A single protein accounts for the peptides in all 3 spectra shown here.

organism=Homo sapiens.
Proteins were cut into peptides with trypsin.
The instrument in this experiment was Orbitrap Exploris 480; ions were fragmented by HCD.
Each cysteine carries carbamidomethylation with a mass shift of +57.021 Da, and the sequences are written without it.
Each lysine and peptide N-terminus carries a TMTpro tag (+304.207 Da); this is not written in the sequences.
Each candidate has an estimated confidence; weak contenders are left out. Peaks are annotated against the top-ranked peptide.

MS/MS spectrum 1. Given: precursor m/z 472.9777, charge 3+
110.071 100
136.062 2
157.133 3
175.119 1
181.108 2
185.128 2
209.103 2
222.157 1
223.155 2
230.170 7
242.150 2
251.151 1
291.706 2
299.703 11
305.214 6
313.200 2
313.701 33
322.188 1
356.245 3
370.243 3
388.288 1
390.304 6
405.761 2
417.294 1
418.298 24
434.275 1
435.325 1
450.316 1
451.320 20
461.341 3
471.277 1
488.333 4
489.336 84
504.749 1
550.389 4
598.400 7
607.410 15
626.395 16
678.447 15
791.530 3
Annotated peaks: 451.32 = y1 +K, 550.39 = y2 +V, 607.41 = y3 +G, 678.45 = y4 +A, 791.53 = y5 +L, 418.30 = b1 +I, 489.34 = b2 +A, 626.40 = b3 +H, 313.70 = b3++, 370.24 = b4++ +L, 405.76 = b5++ +A, 434.28 = b6++ +G, 390.30 = a1, 461.34 = a2, 598.40 = a3, 157.13 = int LA-CO, 181.11 = int AH-CO, 185.13 = int LA, 209.10 = int AH, 223.16 = int HL-CO, 242.15 = int LAG, 251.15 = int HL, 322.19 = int AHL, 110.07 = Imm-H, 305.21 = tag ion
Call: IAHLAGVK
Confidence in the match: confident, 99%

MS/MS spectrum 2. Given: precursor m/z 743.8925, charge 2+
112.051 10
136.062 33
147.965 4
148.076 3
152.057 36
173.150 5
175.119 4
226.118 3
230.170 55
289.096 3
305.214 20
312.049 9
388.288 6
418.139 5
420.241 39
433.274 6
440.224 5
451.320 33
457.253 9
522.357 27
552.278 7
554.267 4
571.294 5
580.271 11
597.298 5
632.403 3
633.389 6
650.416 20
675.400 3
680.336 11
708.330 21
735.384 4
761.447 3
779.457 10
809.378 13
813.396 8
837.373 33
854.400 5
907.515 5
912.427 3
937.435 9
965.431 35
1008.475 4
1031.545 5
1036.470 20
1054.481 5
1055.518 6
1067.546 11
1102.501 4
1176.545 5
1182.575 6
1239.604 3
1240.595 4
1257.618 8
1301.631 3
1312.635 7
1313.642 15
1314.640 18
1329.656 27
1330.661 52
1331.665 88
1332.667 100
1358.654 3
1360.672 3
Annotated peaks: 451.32 = y1 +K, 522.36 = y2 +A, 650.42 = y3 +Q, 779.46 = y4 +E, 907.52 = y5 +Q, 1067.55 = y6 +C, 420.24 = b1 +D, 580.27 = b2 +C, 708.33 = b3 +Q, 837.37 = b4 +E, 965.43 = b5 +Q, 1036.47 = b6 +A, 632.40 = y3-H2O, 633.39 = y3-NH3, 761.45 = y4-H2O, 552.28 = a2, 680.34 = a3, 809.38 = a4, 937.44 = a5, 1008.48 = a6, 735.38 = precursor-NH3++, 418.14 = int CQE, 305.21 = tag ion
Call: DCQEQAK
Confidence in the match: confident, 99%

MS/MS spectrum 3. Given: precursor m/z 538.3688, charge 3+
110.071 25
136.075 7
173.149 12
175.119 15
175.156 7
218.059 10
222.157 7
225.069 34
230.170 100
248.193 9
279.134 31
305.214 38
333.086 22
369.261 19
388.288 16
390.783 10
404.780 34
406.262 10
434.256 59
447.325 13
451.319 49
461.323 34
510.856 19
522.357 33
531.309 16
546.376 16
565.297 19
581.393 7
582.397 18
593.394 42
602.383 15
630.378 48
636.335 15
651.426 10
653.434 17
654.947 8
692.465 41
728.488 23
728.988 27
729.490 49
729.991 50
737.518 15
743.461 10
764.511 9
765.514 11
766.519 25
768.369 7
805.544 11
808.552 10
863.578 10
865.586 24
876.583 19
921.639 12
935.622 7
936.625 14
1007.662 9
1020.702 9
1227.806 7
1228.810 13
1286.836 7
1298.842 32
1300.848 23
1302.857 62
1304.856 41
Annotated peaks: 451.32 = y1 +K, 522.36 = y2 +A, 593.39 = y3 +A, 692.47 = y4 +V, 805.54 = y5 +I, 876.58 = y6 +A, 737.52 = b1 +K, 369.26 = b1++, 808.55 = b2 +A, 404.78 = b2++, 921.64 = b3 +I, 461.32 = b3++, 1020.70 = b4 +V, 510.86 = b4++, 546.38 = b5++ +A, 305.21 = tag ion
Call: KAIVAAK
Confidence in the match: confident, 99%

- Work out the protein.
  Nucleoprotein TPR (TPR, P12270).